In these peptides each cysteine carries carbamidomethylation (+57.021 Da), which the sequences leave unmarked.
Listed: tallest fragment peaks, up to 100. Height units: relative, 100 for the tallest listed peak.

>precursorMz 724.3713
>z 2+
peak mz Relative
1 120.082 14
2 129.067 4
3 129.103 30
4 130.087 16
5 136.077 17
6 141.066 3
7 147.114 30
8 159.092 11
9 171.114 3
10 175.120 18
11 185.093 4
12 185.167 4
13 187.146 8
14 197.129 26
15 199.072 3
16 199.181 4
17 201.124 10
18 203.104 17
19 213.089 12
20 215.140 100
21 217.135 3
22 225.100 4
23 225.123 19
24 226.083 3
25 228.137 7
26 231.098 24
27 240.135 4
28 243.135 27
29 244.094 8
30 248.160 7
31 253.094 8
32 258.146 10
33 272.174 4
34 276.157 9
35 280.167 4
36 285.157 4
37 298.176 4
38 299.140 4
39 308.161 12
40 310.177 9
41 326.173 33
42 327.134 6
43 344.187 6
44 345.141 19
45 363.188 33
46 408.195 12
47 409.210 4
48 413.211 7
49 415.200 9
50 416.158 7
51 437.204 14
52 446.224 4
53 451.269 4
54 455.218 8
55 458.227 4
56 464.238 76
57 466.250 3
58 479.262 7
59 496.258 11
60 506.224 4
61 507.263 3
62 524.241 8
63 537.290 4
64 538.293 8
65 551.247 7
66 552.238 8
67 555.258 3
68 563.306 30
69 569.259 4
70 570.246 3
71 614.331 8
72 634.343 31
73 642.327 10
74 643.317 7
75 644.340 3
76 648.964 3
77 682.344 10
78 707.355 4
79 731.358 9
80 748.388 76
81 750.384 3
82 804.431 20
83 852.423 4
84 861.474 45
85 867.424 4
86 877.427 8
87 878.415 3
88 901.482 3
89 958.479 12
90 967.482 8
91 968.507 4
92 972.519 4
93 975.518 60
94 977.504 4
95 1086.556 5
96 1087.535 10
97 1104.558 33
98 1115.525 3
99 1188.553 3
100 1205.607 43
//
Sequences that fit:
* ELTENLNAVTSEK	0.99
Theoretical neutral mass: 1446.7202 Da
Mass error: +5.4 ppm
Share of listed intensity explained: 69%
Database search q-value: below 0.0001
Order not shown by the fragments: E1-L2
Fragment annotation:
y1-H2O+	129.103
y1-NH3+	130.087
y1+	147.114
int AV	171.114
int VT	201.124
int TE-CO	203.104
int TE-H2O	213.089
a2+	215.140
b2-H2O+	225.123
int EN-H2O	226.083
int NL	228.137
int TE	231.098
b2+	243.135
int EN	244.094
y2-H2O+	258.146
y2+	276.157
int NAV	285.157
b3-H2O+	326.173
int TEN-H2O	327.134
b3+	344.187
int TEN	345.141
y3+	363.188
y4-H2O+	446.224
b4-H2O+	455.218
int LTEN	458.227
y4+	464.238
y9-H2O++	479.262
y5+	563.306
b5-H2O+	569.259
b5-NH3+	570.246
y6+	634.343
b6-H2O+	682.344
y7-NH3+	731.358
y7+	748.388
y8+	861.474
b8-H2O+	867.424
b9-NH3+	967.482
y9+	975.518
y10-H2O+	1086.556
y10-NH3+	1087.535
y10+	1104.558
y11+	1205.607

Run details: Source species: Arabidopsis thaliana. Cleaved with trypsin. Acquisition was done on Q Exactive.